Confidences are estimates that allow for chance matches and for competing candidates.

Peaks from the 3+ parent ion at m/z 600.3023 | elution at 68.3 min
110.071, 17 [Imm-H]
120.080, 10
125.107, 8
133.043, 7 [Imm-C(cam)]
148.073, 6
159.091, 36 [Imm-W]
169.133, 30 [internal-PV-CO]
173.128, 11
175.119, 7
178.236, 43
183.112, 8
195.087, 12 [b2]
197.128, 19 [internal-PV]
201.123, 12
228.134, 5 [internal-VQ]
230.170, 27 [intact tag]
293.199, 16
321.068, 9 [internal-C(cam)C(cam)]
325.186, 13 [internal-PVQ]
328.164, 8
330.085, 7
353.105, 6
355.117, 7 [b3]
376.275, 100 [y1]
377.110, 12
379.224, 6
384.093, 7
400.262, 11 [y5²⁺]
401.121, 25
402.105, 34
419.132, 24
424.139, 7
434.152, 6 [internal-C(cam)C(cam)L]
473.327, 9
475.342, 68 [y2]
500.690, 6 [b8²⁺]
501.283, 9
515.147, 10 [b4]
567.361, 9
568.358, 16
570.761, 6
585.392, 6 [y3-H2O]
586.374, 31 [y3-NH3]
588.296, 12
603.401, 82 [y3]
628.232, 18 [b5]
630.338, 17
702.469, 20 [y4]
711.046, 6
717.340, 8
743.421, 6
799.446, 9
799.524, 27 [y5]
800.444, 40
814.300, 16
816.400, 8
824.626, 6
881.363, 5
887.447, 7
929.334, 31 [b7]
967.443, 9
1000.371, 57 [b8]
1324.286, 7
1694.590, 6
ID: GHC(cam)C(cam)LWDAPVQVK(tmt) (confidence 0.99)
Backbone bonds with an ion: 10 of 12; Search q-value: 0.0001; Protein: Uromodulin (UMOD, A0ABI7Z939); Organism: Felis catus; Precursor neutral mass: 1797.885 Da

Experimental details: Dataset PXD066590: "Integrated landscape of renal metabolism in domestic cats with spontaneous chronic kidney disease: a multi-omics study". Organism: Felis catus. Sample conditions: material: kidney medulla. Digested with trypsin. Instrument | Orbitrap Fusion Lumos.